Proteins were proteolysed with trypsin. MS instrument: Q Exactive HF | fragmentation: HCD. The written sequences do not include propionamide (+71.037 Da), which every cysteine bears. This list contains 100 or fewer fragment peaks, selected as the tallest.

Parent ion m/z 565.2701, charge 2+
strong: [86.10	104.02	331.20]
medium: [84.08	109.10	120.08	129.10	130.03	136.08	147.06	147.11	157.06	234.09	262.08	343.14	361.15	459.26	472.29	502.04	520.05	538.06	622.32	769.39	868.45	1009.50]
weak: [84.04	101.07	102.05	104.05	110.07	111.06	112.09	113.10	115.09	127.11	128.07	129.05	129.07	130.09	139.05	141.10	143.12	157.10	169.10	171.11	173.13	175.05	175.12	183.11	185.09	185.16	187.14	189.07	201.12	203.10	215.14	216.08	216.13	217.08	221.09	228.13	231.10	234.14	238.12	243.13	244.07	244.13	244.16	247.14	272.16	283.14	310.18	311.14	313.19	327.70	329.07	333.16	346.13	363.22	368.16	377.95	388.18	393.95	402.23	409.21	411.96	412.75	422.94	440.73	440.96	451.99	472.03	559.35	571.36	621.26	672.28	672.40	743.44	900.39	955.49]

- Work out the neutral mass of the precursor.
  1128.526 Da, calculated as (m/z − 1.00728) × 2.

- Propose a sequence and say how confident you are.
  1) CSVFYGAPSK - 99%

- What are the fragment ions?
  Imm-K-NH3 (84.08), Imm-F (120.08), y1-H2O (129.10), y1-NH3 (130.09), Imm-Y (136.08), a1 (147.06), y1 (147.11), y2-H2O (216.13), a2 (234.09), y2 (234.14), b2-H2O (244.07), b2 (262.08), y3-H2O (313.19), y3 (331.20), a3 (333.16), b3-H2O (343.14), b3 (361.15), int(FYG) (368.16), y4 (402.23), y5 (459.26), y6 (622.32), y7 (769.39), y8 (868.45), y9 (955.49)

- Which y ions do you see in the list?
  y1, y2, y3, y4, y5, y6, y7, y8 and y9.

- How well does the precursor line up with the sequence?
  Taking 565.2710 as the calculated m/z, the error equals -1.5 ppm.

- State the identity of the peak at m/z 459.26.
  The annotation at m/z 459.26 is y5, which stands for the last 5 residues (GAPSK), charge 1+.